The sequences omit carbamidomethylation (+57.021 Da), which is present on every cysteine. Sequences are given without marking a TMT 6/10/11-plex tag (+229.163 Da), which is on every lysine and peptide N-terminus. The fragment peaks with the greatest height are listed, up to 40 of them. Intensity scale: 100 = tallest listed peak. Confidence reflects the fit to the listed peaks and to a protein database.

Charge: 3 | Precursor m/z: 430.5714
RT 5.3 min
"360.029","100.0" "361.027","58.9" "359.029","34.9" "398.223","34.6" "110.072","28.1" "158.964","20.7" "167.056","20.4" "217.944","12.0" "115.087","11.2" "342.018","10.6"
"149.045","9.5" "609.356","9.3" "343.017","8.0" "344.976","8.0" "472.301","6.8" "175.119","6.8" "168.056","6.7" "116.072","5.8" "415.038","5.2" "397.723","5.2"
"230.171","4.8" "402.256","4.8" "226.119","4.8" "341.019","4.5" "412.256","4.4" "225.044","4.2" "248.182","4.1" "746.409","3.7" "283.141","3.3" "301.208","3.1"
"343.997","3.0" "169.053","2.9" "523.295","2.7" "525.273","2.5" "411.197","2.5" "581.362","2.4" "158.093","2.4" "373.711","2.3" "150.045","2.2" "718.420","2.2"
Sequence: QEGHLPHSR
Estimated confidence: 0.90
Modified residues: only the fixed ones | Theoretical neutral mass: 1288.6839 Da | Residues whose order the peaks leave open: Q1-G3, P6-S8
Marked peaks:
175.12	y(1)
609.36	y(5)
746.41	y(6)
373.71	y(6)^2
397.72	b(5)^2
158.09	y(1)-NH3
110.07	imm. H
230.17	tag ion

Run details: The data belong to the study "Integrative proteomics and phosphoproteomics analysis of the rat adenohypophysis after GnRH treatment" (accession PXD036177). In terms of species, the sample is from Rattus norvegicus. Experimental condition: material: adenohypophysis; multiplexed conditions: negative control and GnRH (gonadorelin) treated. The protease used was trypsin. Spectra were recorded on Q Exactive HF using HCD fragmentation.